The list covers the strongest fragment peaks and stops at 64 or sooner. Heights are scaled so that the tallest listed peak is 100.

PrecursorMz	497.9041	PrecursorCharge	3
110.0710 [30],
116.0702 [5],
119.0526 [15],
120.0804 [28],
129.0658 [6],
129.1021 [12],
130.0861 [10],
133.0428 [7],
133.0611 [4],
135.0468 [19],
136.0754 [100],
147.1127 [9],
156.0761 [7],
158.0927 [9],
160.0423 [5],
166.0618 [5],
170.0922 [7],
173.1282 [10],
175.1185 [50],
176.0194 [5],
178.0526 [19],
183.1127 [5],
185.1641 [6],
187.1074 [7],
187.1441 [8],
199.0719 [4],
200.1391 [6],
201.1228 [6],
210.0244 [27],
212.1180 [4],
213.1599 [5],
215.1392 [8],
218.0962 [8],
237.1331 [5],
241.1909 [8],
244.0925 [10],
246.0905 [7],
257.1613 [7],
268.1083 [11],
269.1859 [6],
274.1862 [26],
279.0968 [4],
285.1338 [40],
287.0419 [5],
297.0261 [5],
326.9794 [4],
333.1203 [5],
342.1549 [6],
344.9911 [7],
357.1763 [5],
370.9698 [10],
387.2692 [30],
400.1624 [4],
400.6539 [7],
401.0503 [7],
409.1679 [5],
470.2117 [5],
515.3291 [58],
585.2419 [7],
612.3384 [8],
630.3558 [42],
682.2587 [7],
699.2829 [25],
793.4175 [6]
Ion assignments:
110.0710 → immonium H
120.0804 → immonium F
136.0754 → immonium Y
158.0927 → y1-NH3
175.1185 → y1
185.1641 → LV-CO internal
213.1599 → LV internal
244.0925 → QD internal
257.1613 → y2-NH3
274.1862 → y2
279.0968 → YD internal
285.1338 → b2
342.1549 → b3
357.1763 → DQL internal
387.2692 → y3
470.2117 → b4
515.3291 → y4
585.2419 → b5
612.3384 → y5-H2O
630.3558 → y5
682.2587 → b6-NH3
699.2829 → b6
793.4175 → y6
Candidate sequences:
1. FHGQDNYDQLVR	99%
Modified residues: none | Molecular formula: C65H94N20O21 | Monoisotopic mass: 1490.6902 Da | Mass error: +0.2 ppm | Bonds covered: 10 of 11 | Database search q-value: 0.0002 | Taxon: Mus musculus | Specificity: one end was not made by the enzyme | Stretches of unproven order: F1-H2

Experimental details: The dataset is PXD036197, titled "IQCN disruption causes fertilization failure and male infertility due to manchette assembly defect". The sample was taken from Mus musculus. Recorded for this sample: strain: C57BL/6J; material: testis; time: 8 weeks of age; extract: calmodulin immunoprecipitation eluate. Proteins were digested with trypsin. Analysis was carried out on Q Exactive HF. Peaks come from MaxQuant's processed lists, in which most multiply charged fragments are given as 1+.